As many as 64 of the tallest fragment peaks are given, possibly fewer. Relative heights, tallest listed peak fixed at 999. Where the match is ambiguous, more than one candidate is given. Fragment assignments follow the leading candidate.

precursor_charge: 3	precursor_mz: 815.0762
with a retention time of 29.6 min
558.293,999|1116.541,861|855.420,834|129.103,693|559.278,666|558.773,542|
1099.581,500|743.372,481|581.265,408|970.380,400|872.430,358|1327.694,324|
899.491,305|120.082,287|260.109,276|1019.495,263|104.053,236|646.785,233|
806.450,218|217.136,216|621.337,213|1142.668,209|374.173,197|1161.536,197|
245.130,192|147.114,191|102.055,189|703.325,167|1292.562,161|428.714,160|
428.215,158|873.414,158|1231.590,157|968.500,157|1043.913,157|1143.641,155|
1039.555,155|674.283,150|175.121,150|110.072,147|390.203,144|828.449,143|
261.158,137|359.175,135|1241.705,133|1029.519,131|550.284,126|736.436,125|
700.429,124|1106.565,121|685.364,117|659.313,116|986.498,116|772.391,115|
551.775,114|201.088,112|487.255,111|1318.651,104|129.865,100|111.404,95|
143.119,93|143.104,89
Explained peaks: 102.055 is Imm-E | 120.082 is Imm-F | 129.103 is y1-H2O | 147.114 is y1 | 261.158 is y2 | 374.173 is int(PFE) | 390.203 is y3 | 550.284 is b11^2 | 558.293 is y5 | 558.773 is y10^2 | 559.278 is y10^2 13C | 743.372 is y7 | 828.449 is b8 | 872.430 is y8 | 899.491 is b9 | 1019.495 is y9 | 1099.581 is b11 | 1116.541 is y10 | 1231.590 is y11 | 1327.694 is b13
Rank 1: LKSAELADAAELDPFEGQPAENK, 0.90
Elemental formula: C106H167N27O39
Mass error: +6.3 ppm
Protein match: Chaperone protein HtpG (htpG, A0A4P6HHB8)
Residues: 479-501
Observed mass: 2442.207 Da

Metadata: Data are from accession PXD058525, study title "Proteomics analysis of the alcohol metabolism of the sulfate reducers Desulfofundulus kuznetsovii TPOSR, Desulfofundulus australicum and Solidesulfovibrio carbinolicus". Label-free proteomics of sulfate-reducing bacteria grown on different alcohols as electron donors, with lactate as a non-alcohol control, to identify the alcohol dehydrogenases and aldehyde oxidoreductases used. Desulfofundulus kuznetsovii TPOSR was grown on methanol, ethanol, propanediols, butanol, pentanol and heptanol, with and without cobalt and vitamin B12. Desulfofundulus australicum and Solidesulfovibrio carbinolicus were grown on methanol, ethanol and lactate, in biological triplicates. Sample conditions: material: cells; genotype: wild type; treatment: electron donor: ethanol; dose: 20 mM; medium: sulfate basal medium with cobalt and vitamin B12; time: mid-exponential phase. The protein sample was treated with trypsin for digestion. Mass spectrometer Orbitrap Exploris 480, fragmentation HCD.